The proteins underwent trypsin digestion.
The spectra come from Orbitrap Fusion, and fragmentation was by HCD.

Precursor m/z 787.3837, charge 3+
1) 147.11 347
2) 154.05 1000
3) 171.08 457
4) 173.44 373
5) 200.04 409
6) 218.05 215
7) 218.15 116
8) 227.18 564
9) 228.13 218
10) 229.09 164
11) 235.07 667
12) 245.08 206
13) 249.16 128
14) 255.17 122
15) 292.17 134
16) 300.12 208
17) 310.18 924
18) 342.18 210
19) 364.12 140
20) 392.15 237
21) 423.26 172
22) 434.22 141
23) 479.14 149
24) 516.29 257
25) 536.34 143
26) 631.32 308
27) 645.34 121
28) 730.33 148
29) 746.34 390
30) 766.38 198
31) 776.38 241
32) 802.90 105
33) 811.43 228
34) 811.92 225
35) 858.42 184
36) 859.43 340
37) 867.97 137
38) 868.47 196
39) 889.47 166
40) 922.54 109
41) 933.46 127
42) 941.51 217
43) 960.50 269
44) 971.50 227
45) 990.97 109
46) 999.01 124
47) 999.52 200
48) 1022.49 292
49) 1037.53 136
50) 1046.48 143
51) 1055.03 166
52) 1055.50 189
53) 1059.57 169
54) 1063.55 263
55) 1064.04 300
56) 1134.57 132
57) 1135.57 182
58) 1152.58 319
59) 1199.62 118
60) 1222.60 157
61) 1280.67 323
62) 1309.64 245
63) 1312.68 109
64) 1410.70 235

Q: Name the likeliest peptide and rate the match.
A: SM(+15.99)EDFINNIKDDEKELIYK
Match probability: 99%

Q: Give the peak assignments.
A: 147.11 -> y1+; 310.18 -> y2+; 423.26 -> y3+; 536.34 -> y4+; 922.54 -> y7+; 1152.58 -> y9+; 1280.67 -> y10+; 811.43 -> y13++; 867.97 -> y14++; 941.51 -> y15++; 999.01 -> y16++; 1063.55 -> y17++; 235.07 -> b2+; 364.12 -> b3+; 479.14 -> b4+; 292.17 -> y2-H2O+; 1134.57 -> y9-H2O+; 1055.03 -> y17-NH3++; 171.08 -> b2-CH4SO+; 300.12 -> b3-CH4SO+; 342.18 -> int. INN; 868.47 -> y14++ isotope; 999.52 -> y16++ isotope; 1135.57 -> y9-H2O+ isotope